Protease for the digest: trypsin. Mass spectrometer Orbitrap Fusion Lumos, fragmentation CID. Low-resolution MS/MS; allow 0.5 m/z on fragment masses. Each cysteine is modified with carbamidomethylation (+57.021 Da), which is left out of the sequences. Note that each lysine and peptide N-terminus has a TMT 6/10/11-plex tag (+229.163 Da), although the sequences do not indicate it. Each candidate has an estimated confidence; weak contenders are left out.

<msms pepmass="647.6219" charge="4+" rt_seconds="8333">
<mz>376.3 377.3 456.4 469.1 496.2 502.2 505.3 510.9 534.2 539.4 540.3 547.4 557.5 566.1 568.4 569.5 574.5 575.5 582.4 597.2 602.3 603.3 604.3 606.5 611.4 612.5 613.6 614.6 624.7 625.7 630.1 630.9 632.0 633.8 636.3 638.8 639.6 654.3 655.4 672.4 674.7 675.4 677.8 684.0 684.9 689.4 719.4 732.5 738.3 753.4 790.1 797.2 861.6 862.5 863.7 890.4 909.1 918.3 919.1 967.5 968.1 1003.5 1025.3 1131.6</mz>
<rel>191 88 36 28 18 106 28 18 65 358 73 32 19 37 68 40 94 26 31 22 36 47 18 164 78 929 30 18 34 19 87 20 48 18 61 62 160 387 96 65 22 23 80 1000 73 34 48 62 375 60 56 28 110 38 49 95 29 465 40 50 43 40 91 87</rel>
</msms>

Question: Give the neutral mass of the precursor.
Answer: Evaluating 4 × (m/z − 1.00728) gives 2586.458 Da.

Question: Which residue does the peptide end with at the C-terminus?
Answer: Lysine, i.e. K.

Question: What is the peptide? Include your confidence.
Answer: EISLW(+3.99)FKPEELVDYK [0.90]

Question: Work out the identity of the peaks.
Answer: 684.0: b7++, 918.3: b11++, 654.3: y3, 539.4: y2, 376.3: y1, 639.6: y11+++, 861.6: b10++, 655.4: y3 iso1, 1025.3: b13++, 611.4: y8++, 540.3: y2 iso1, 672.4: b4, 732.5: b8++, 753.4: y4, 790.1: y9++, 863.7: y10++, 797.2: b9++